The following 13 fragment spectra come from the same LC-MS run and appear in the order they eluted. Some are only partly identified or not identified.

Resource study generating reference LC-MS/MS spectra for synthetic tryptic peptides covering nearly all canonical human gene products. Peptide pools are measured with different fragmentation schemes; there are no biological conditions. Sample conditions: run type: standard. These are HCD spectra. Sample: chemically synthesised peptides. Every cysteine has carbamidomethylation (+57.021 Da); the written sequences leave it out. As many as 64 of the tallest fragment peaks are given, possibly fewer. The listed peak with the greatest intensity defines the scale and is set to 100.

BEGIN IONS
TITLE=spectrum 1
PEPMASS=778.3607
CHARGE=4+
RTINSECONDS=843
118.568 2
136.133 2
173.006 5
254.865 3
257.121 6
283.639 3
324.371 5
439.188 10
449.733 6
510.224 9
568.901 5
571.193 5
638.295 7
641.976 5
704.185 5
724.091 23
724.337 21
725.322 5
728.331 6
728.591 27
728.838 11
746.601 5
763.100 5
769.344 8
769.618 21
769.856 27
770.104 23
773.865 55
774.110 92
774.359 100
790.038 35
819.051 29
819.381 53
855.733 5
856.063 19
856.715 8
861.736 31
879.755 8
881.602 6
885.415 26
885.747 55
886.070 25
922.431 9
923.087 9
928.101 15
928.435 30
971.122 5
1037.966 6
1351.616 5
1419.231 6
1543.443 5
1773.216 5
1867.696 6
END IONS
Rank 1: EAQQAQSPQGYTHHGDTGVSGTHTGSRSTK [60%]
Neutral mass: 3109.414 Da
Ions assigned: 774.359 prec-NH3^4+ iso1 | 774.110 prec-NH3^4+ | 773.865 prec-H2O^4+ | 885.747 y26^3+ iso1 | 819.381 y24^3+ iso1 | 790.038 y23^3+ | 861.736 y25^3+ | 928.435 y27^3+ iso1 | 819.051 y24^3+ | 885.415 y26^3+ | 928.101 y27^3+ | 638.295 b6-H2O | 725.322 b7-H2O

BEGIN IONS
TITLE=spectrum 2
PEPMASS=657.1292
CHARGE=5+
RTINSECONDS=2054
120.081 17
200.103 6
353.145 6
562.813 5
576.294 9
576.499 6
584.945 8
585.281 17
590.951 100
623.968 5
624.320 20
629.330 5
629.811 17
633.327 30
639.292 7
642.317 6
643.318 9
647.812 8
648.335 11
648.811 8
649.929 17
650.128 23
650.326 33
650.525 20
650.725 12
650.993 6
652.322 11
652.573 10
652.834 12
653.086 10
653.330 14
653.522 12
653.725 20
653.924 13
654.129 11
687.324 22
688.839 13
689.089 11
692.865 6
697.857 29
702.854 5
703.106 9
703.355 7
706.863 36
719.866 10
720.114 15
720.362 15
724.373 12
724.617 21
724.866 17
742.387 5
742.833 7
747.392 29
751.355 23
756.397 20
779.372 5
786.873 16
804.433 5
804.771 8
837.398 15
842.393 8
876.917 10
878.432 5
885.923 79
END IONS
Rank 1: QASTPPTRPESIFVPTAQDGAQMVCKAHTR [90%]
Calculated mass: 3280.6081 Da; Neutral mass: 3280.610 Da
Ions assigned: 590.951 y16^3+ | 885.923 y16^2+ | 706.863 b13^2+ | 633.327 b12^2+ | 697.857 b13-H2O^2+ | 747.392 b14-H2O^2+ | 751.355 y13^2+ | 687.324 y12^2+ | 624.320 b12-H2O^2+ | 653.725 prec-NH3^5+ | 756.397 b14^2+ | 120.081 Imm-F | 629.811 y11^2+ | 786.873 y14^2+ | 837.398 y15^2+ | 653.924 prec-NH3^5+ iso1 | 653.522 prec-H2O^5+ | 654.129 prec-NH3^5+ iso2 | 876.917 y16-H2O^2+ | 200.103 b2 | 623.968 y17^3+

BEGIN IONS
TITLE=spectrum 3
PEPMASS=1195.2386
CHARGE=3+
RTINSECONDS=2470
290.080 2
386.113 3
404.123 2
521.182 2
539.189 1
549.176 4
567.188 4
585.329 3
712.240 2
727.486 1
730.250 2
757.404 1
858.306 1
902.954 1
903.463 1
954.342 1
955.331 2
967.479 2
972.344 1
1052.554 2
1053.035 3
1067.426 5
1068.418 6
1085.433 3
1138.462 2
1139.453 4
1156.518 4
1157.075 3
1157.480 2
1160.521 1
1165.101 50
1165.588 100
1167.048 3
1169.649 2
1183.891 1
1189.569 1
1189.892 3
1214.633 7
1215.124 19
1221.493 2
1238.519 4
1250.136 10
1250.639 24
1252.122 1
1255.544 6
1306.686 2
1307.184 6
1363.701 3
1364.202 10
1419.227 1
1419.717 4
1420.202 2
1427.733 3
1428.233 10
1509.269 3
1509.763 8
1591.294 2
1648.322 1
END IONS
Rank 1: ECNYYQNLAVPQGLEYQTNEPSEEPIKTIR [90%]
Calculated mass: 3582.6937 Da; Neutral mass: 3582.694 Da
Ions assigned: 1165.101 y20^2+ | 1250.639 y22^2+ iso1 | 1215.124 y21^2+ iso1 | 1428.233 y25^2+ iso1 | 1250.136 y22^2+ | 1509.763 y26^2+ iso1 | 1214.633 y21^2+ | 1307.184 y23^2+ iso1 | 1255.544 b10 | 1068.418 b8-NH3 | 1067.426 b8-H2O | 549.176 b4-H2O | 1238.519 b10-NH3 | 1139.453 b9-NH3 | 567.188 b4 | 1419.717 y25-NH3^2+ iso1 | 386.113 b3-H2O | 1363.701 y24^2+ | 1427.733 y25^2+ | 585.329 y10^2+ | 1085.433 b8 | 1509.269 y26^2+ | 1169.649 y10 | 1306.686 y23^2+ | 730.250 b5 | 712.240 b5-H2O | 955.331 b7-NH3 | 290.080 b2 | 404.123 b3 | 967.479 y16^2+ | 1138.462 b9-H2O | 903.463 y15^2+ iso1 | 539.189 a4 | 727.486 y6 | 1419.227 y25-NH3^2+ | 954.342 b7-H2O | 858.306 b6 | 902.954 y15^2+ | 972.344 b7 | 757.404 y13^2+ | 1189.569 prec-NH3^3+

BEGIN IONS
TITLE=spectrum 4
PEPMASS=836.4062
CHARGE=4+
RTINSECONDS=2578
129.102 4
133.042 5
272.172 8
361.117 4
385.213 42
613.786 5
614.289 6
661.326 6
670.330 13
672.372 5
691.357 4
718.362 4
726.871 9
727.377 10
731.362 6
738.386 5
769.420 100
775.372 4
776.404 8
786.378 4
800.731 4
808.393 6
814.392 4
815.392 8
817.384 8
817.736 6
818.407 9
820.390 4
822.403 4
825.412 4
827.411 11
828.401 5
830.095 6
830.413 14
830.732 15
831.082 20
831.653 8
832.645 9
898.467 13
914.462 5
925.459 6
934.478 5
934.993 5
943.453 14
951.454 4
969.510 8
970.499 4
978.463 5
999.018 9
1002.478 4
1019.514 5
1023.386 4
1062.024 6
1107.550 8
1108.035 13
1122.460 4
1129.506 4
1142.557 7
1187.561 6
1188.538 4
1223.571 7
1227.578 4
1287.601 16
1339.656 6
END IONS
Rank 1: LHLSEFSEPDALLVKSTEGCCAEPSAELPR [90%]
Calculated mass: 3341.5908 Da; Neutral mass: 3341.596 Da
Ions assigned: 769.420 y7 | 385.213 y7^2+ | 1287.601 b23^2+ | 943.453 b8 | 898.467 y8 | 670.330 b12^2+ | 727.377 b6 | 726.871 b13^2+ | 999.018 b18^2+ | 1107.550 b20^2+ | 776.404 b14^2+ | 272.172 y2 | 969.510 y9 | 1187.561 b21^2+ | 661.326 b12-H2O^2+ | 1339.656 b12 | 614.289 b11^2+ iso1 | 925.459 b8-H2O | 133.042 Imm-C(cam) | 613.786 b11^2+ | 934.478 b17^2+ | 672.372 y6 | 361.117 int(CAE) | 1002.478 y18^2+ | 800.731 y22^3+

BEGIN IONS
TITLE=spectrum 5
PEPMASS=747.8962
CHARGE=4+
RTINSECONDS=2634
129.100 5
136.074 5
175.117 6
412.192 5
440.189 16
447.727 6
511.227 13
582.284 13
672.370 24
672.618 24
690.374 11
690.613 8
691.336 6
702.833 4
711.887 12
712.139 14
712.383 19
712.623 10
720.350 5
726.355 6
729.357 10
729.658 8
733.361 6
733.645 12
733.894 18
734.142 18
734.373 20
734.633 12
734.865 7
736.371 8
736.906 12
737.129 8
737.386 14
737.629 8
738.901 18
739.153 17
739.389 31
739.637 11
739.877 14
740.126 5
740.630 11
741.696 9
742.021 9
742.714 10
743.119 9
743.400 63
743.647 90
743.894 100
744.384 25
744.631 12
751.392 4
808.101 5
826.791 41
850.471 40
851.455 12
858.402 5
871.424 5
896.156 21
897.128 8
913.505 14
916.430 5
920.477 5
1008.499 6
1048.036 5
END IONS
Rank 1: GSSAHAGGLRPGDQILEVEGLAVGGLSRER [60%]
Neutral mass: 2987.556 Da
Ions assigned: 743.894 prec-NH3^4+ iso1 | 743.647 prec-NH3^4+ | 743.400 prec-H2O^4+ | 826.791 y24^3+ | 850.471 y25^3+ | 896.156 y26^3+ | 712.383 y28^4+ iso2 | 733.894 y29^4+ iso1 | 734.142 y29^4+ iso2 | 440.189 b5 | 913.505 y17^2+ | 712.139 y28^4+ iso1 | 582.284 b13^2+ | 511.227 b6 | 711.887 y28^4+ | 733.645 y29^4+ | 447.727 b10^2+ | 175.117 y1 | 720.350 b9-H2O | 412.192 a5

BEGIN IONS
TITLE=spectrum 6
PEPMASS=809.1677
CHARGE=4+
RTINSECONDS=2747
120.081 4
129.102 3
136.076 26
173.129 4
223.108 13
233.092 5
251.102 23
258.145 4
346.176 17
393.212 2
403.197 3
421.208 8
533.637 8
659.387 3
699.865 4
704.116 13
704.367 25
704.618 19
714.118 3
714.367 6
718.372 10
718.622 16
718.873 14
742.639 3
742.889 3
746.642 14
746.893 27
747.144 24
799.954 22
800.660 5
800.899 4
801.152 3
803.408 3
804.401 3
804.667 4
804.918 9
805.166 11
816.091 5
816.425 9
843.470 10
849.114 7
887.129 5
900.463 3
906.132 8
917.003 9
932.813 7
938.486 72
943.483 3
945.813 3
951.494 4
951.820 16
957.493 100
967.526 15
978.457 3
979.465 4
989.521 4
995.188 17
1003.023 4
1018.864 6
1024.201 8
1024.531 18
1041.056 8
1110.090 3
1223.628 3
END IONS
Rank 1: YSIGPGNVNNHFTFSPNAGSNVTRLLLTSR [90%]
Calculated mass: 3232.6378 Da; Neutral mass: 3232.642 Da
Ions assigned: 957.493 y27^3+ | 938.486 y26^3+ | 746.893 y28^4+ iso1 | 136.076 Imm-Y | 747.144 y28^4+ iso2 | 251.102 b2 | 799.954 y15^2+ | 1024.531 y29^3+ iso1 | 346.176 b3-H2O | 995.188 y28^3+ | 718.622 y27^4+ iso1 | 967.526 y18^2+ | 746.642 y28^4+ | 718.873 y27^4+ iso2 | 223.108 a2 | 805.166 prec-H2O^4+ iso2 | 718.372 y27^4+ | 843.470 y16^2+ | 917.003 y17^2+ | 804.918 prec-H2O^4+ iso1 | 816.425 y22^3+ iso1 | 421.208 b4 | 1041.056 y19^2+ | 1024.201 y29^3+ | 533.637 y15^3+ | 906.132 y25^3+ | 849.114 y23^3+ | 887.129 y24^3+ | 233.092 b2-H2O | 816.091 y22^3+ | 804.667 prec-H2O^4+ | 120.081 Imm-F | 258.145 int(SIG) | 1223.628 y22^2+ | 403.197 b4-H2O | 393.212 a4

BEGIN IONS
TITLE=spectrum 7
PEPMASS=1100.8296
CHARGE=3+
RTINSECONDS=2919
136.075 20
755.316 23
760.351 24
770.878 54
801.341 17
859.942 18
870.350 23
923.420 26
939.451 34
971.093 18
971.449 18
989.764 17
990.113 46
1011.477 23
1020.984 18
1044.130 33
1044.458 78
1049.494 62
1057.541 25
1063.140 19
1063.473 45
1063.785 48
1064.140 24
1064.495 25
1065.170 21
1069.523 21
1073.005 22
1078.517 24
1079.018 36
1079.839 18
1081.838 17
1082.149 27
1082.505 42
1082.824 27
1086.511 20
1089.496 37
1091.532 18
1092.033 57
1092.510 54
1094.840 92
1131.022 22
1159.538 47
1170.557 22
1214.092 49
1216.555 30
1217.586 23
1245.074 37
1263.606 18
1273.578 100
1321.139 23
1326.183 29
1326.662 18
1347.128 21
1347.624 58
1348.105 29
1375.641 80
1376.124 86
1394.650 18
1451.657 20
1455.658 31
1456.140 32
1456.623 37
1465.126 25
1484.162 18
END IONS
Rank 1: LGYGCGFGGNGYGYCRPSCYGGYGFSILLK [90%]
Calculated mass: 3299.4627 Da; Neutral mass: 3299.467 Da
Ions assigned: 1273.578 y23^2+ | 1094.840 prec-H2O^3+ | 1375.641 y25^2+ | 1044.458 y28^3+ iso1 | 1049.494 y18^2+ | 1347.624 y24^2+ iso1 | 1159.538 y20^2+ | 1245.074 y22^2+ | 939.451 y16^2+ | 1044.130 y28^3+ | 1455.658 y26^2+ | 1216.555 y21^2+ | 755.316 b7 | 870.350 b16^2+ | 1131.022 y19^2+ | 1347.128 y24^2+ | 136.075 Imm-Y | 1484.162 y27^2+ | 1020.984 y17^2+ | 989.764 y27^3+

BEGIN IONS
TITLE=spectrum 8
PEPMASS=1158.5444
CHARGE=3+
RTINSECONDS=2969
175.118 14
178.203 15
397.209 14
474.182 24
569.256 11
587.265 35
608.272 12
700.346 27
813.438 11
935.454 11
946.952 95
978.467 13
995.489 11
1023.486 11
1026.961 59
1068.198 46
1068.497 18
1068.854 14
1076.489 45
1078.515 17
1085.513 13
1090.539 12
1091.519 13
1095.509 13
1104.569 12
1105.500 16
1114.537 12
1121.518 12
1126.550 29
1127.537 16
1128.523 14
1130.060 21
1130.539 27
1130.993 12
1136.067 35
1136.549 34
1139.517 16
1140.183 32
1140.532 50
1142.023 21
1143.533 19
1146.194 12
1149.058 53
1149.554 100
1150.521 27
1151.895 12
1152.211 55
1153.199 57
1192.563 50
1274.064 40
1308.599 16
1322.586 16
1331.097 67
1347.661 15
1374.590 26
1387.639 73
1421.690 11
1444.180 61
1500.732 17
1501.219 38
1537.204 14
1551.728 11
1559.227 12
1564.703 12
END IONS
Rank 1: TDEGAIILNYTMVCPPFNETECKMNEGIVK [90%]
Calculated mass: 3472.6023 Da; Neutral mass: 3472.611 Da
Ions assigned: 946.952 y16^2+ | 1387.639 y23^2+ | 1331.097 y22^2+ | 1444.180 y24^2+ | 1026.961 y17^2+ | 1192.563 y20^2+ | 1076.489 y18^2+ | 1274.064 y21^2+ | 587.265 b6 | 700.346 b7 | 474.182 b5 | 1142.023 y19^2+ | 1500.732 y25^2+ | 1322.586 y22-NH3^2+ | 1090.539 b10 | 1564.703 b14-NH3 | 1421.690 b13 | 1551.728 y13 | 813.438 b8 | 569.256 b6-H2O

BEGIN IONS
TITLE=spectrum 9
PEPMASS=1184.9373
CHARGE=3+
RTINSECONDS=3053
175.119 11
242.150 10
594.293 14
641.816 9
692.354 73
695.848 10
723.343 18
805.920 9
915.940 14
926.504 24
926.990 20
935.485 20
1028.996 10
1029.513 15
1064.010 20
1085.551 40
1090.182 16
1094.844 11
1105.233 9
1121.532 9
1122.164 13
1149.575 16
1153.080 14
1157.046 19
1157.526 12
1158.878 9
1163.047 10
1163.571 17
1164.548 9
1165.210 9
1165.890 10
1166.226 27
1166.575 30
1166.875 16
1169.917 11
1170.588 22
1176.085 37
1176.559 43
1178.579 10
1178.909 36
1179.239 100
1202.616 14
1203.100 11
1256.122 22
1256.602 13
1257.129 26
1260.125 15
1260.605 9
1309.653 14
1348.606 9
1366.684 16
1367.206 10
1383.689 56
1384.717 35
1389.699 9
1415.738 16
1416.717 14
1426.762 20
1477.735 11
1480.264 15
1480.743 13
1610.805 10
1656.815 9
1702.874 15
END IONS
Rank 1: AAVVCVTLLDRLDCDQINLPHDVLVEYQQR [90%]
Calculated mass: 3551.7865 Da; Neutral mass: 3551.790 Da
Ions assigned: 1179.239 prec-NH3^3+ | 692.354 y11^2+ | 1383.689 y11 | 1085.551 b19^2+ | 1178.909 prec-H2O^3+ | 926.504 y15^2+ | 1256.122 y20^2+ | 1064.010 y17^2+ | 935.485 y7 | 1426.762 b13 | 723.343 y5 | 1366.684 y11-NH3 | 1149.575 y9 | 1415.738 b25^2+ | 1260.125 b22^2+ | 1480.264 b26^2+ | 1309.653 b23^2+ | 1202.616 b21^2+ | 594.293 y4 | 175.119 y1 | 1610.805 y13 | 1028.996 b18^2+ | 242.150 b3 | 1121.532 y18^2+ | 805.920 y13^2+

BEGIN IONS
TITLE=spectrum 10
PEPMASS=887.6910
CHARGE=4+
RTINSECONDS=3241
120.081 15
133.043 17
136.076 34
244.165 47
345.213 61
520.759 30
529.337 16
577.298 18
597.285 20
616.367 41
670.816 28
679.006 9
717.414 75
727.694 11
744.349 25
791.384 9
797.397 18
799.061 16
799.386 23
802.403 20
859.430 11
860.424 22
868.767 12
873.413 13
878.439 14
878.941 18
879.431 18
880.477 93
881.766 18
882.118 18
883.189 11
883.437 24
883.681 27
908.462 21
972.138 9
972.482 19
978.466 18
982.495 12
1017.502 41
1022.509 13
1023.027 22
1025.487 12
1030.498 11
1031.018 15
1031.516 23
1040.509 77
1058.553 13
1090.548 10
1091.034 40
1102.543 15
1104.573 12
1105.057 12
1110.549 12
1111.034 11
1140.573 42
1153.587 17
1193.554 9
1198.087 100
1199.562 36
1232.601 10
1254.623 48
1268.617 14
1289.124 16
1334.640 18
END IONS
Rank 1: TDSRLQTPMYFFPQHLAFVDICYTSAITPK [99%]
Calculated mass: 3546.7316 Da; Neutral mass: 3546.735 Da
Ions assigned: 1198.087 b20^2+ | 880.477 y8 | 1040.509 y9 | 717.414 y7 | 345.213 y3 | 1254.623 b21^2+ | 244.165 y2 | 1140.573 b19^2+ | 616.367 y6 | 1017.502 b17^2+ | 1091.034 b18^2+ | 136.076 Imm-Y | 520.759 y9^2+ | 670.816 b11^2+ | 883.681 prec-NH3^4+ iso1 | 744.349 b12^2+ | 883.437 prec-NH3^4+ | 1031.516 y18^2+ iso1 | 597.285 b10^2+ | 802.403 b7 | 1334.640 b22^2+ | 577.298 y10^2+ | 1153.587 y10 | 133.043 Imm-C(cam) | 799.061 b20^3+ | 529.337 y5 | 120.081 Imm-F | 1031.018 y18^2+ | 1268.617 y11 | 1022.509 y9-H2O | 982.495 y17^2+ | 1104.573 y19^2+ | 883.189 prec-H2O^4+ | 1030.498 b9 | 727.694 b18^3+ | 1193.554 b10

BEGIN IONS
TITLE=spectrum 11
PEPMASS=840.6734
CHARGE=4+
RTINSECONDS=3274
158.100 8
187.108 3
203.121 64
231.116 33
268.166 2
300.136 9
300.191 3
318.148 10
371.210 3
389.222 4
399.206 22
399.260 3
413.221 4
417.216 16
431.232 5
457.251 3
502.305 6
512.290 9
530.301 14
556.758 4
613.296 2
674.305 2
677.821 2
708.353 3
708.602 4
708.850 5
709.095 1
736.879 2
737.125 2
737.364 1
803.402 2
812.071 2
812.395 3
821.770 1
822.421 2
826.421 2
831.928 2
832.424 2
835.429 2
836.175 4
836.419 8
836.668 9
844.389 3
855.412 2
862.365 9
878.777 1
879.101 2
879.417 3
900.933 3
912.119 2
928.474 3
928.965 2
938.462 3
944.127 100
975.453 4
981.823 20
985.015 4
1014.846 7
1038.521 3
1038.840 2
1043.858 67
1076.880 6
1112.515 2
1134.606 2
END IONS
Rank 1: MVSVIPVAESRNLYIFADELHLGMGCPANR [99%]
Calculated mass: 3358.6625 Da; Neutral mass: 3358.664 Da
Ions assigned: 944.127 y25^3+ | 1043.858 y28^3+ | 203.121 a2 | 231.116 b2 | 399.206 b4-H2O | 981.823 y26^3+ | 417.216 b4 | 530.301 b5 | 318.148 b3 | 836.668 prec-NH3^4+ iso1 | 862.365 y8 | 300.136 b3-H2O | 512.290 b5-H2O | 836.419 prec-NH3^4+ | 1014.846 y27^3+ | 502.305 a5 | 1076.880 y29^3+ | 389.222 a4 | 836.175 prec-H2O^4+ | 975.453 y9 | 556.758 y10^2+ | 187.108 int(VS) | 300.191 int(SVI) | 844.389 y15^2+ | 457.251 y4 | 399.260 int(VSVI) | 900.933 y16^2+ | 674.305 y6 | 613.296 y11^2+ | 677.821 y12^2+ | 812.071 y21^3+ | 268.166 int(PVA) | 1112.515 y10

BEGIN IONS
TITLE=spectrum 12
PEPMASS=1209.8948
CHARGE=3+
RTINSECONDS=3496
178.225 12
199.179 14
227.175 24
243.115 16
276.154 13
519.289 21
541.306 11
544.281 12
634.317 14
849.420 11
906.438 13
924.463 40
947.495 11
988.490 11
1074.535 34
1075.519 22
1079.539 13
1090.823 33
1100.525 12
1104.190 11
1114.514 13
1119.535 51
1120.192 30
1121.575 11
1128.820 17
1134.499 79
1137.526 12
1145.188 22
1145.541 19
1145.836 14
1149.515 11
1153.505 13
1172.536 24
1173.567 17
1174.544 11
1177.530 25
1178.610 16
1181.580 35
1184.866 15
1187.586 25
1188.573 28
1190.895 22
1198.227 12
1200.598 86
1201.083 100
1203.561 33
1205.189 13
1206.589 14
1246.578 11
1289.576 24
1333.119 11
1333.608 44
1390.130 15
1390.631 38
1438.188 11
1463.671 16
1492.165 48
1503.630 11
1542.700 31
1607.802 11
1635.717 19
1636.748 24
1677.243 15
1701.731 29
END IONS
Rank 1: LLMGETGFNSSCFQEWAKLYEFVHSFQDEK [90%]
Calculated mass: 3626.6486 Da; Neutral mass: 3626.663 Da
Ions assigned: 1134.499 y28^3+ | 1119.535 b11-H2O | 1492.165 y24^2+ | 1390.631 y22^2+ iso1 | 1090.823 y27^3+ | 1542.700 y25^2+ | 1701.731 b15 | 227.175 b2 | 1289.576 y20^2+ | 1635.717 y27^2+ | 1463.671 y23^2+ | 1390.130 y22^2+ | 199.179 a2 | 276.154 y2 | 544.281 b5 | 1137.526 b11 | 1100.525 b19^2+ | 1438.188 b24^2+ | 1246.578 b21^2+ | 1333.119 y21^2+ | 849.420 b8

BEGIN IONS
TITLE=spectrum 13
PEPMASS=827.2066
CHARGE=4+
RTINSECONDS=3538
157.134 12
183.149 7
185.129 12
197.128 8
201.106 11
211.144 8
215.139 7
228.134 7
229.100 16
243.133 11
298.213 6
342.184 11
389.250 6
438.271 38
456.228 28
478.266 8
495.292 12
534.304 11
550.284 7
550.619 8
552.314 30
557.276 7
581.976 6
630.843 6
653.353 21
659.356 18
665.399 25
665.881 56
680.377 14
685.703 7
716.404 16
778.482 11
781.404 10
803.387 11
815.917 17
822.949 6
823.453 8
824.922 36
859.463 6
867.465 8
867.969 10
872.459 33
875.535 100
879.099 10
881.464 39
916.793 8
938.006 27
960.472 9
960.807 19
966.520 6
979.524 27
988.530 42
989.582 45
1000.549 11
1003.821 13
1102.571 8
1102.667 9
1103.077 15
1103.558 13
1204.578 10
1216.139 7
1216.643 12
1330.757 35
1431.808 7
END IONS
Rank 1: PVVTHPIDKAMAVSDSIITPMLNPLIYTLR [99%]
Calculated mass: 3304.7927 Da; Neutral mass: 3304.797 Da
Ions assigned: 875.535 y7 | 665.881 y11^2+ | 989.582 y8 | 988.530 b19^2+ | 881.464 b17^2+ | 438.271 y7^2+ | 824.922 b16^2+ | 1330.757 y11 | 872.459 b17-H2O^2+ | 552.314 y4 | 456.228 int(PMLN) | 938.006 b18^2+ | 979.524 b19-H2O^2+ | 665.399 y5 | 659.356 b19^3+ | 815.917 b16-H2O^2+ | 716.404 y12^2+ | 229.100 int(PM) | 1103.077 b21^2+ iso1 | 680.377 b13^2+ | 1216.643 b23^2+ iso1 | 495.292 y8^2+ | 534.304 b5 | 342.184 int(PML) | 201.106 int(PM-CO) | 778.482 y6 | 781.404 b15^2+ | 1102.667 y9 | 197.128 b2 | 1102.571 b21^2+ | 550.619 b16^3+ iso1 | 211.144 int(PI) | 228.134 int(LN) | 215.139 int(IT) | 1431.808 y12 | 550.284 b16^3+ | 1216.139 b23^2+ | 183.149 int(PI-CO) | 389.250 y3 | 859.463 b8 | 630.843 b12^2+ | 822.949 prec-NH3^4+